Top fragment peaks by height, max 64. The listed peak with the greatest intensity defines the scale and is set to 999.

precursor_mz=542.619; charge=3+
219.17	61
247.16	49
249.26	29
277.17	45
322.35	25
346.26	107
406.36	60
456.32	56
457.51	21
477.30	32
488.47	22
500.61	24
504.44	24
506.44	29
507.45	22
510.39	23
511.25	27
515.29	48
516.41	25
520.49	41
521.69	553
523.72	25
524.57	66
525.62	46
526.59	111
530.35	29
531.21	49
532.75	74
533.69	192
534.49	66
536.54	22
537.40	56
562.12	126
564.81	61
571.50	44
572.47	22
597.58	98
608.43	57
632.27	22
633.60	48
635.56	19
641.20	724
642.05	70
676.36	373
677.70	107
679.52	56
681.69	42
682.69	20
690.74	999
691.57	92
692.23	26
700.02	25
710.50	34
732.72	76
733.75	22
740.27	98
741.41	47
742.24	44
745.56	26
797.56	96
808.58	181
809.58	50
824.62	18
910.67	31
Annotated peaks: 710.50 (y_6), 526.59 (y_10^2+), 562.12 (y_11^2+), 597.58 (y_12^2+), 641.20 (y_13^2+), 690.74 (y_14^2+), 740.27 (y_15^2+), 247.16 (b_2), 346.26 (b_3), 632.27 (b_7), 676.36 (b_14^2+), 219.17 (a_2)
Sequence: M(+15.99)VVSAAGAVNHDALVR
Posterior probability: 99%
Other contenders: -
Mods: oxidation on M1
Chemical formula: C68H116N22O22S
Monoisotopic mass: 1624.8355 Da
Share of listed intensity explained: 48%
Observed mass: 1624.835 Da
Order taken from the database: A8-N10, H11-L14, V15-R16

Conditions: The analysed material came from Selaginella moellendorffii. Experimental condition: run type: fraction series; material: green tissue; extract: native protein extract, size exclusion chromatography; fraction: SEC fraction 06. Cleavage enzyme: trypsin. The data come from Orbitrap Fusion Lumos. Fragment masses are of low resolution, good to about 0.5 m/z.